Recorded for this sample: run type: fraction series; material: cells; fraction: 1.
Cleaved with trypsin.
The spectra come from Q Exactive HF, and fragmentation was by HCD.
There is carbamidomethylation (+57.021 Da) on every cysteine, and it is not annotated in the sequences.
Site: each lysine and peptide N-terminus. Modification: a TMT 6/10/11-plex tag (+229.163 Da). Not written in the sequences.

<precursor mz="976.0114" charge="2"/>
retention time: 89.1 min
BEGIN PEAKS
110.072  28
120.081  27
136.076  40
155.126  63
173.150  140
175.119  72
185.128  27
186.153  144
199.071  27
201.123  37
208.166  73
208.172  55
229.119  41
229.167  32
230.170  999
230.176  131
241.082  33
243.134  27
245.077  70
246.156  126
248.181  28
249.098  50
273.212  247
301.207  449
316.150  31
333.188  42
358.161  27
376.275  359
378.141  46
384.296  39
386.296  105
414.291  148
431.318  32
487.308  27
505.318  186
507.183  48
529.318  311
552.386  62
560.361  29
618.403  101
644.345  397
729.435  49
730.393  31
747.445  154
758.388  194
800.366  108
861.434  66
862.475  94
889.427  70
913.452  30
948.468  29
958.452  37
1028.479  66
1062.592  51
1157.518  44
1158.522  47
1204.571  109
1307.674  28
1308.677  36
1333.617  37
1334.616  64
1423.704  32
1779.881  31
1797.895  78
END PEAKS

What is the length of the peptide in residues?
Its length is 13 residues.

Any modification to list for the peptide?
Negative.

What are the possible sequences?
AIDDNMSLDEIEK
Probability correct: 99%

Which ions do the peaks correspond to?
y1 376.275, y2 505.318, y3 618.403, y4 747.445, y5 862.475, y7 1062.592, y9 1307.674, b1 301.207, b2 414.291, b3 529.318, b4 644.345, b5 758.388, b6 889.427, b9 1204.571, b10 1333.617, y2-H2O 487.308, y4-H2O 729.435, b7-H2O 958.452, a1 273.212, a2 386.296, a5 730.393, a6 861.434, internal SL 201.123, internal ID 229.119, internal EI 243.134, internal DE 245.077, internal SLD 316.150, internal LDE 358.161, intact tag 230.170, y9 iso1 1308.677